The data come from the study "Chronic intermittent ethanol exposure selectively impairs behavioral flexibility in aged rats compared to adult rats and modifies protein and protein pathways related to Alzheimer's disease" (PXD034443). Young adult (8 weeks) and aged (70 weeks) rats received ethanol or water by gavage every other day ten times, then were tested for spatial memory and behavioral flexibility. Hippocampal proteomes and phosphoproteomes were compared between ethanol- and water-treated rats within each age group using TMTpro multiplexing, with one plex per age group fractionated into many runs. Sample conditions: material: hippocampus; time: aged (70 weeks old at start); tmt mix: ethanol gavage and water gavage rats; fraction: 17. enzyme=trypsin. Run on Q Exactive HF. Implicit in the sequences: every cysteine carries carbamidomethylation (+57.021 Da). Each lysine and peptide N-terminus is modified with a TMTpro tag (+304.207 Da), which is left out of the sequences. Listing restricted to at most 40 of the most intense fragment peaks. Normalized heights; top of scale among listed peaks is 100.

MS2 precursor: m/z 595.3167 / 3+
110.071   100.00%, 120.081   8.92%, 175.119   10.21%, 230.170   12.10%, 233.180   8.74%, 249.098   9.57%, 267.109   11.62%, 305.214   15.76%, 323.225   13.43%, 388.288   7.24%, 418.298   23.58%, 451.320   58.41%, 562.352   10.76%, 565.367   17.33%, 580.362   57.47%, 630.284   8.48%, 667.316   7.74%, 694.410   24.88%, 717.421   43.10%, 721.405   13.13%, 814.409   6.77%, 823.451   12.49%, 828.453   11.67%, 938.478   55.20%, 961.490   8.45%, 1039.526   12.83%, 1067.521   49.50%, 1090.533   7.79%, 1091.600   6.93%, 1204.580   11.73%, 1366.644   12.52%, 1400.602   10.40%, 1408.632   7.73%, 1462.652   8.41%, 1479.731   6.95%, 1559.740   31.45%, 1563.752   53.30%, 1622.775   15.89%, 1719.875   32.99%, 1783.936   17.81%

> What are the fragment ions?
Imm-H	110.071
Imm-F	120.081
int EH-H2O	249.098
int EH	267.109
whole tag	305.214
b1	418.298
y1	451.320
y2-H2O	562.352
b2	565.367
y2	580.362
b8²⁺	667.316
b3	694.410
y3	717.421
b4	823.451
y4-H2O	828.453
b5	938.478
y5	961.490
a6	1039.526
b6	1067.521
y6	1090.533
b7	1204.580
y8	1366.644
precursor	1783.936

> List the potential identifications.
LFEEDEHEK [99%]

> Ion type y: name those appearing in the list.
y1, y2, y3, y5, y6 and y8.

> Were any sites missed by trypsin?
There are none.

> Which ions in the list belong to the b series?
b1, b2, b3, b4, b5, b6, b7 and b8.

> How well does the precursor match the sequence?
Referenced to the computed m/z of 595.3168, the error is -0.1 ppm.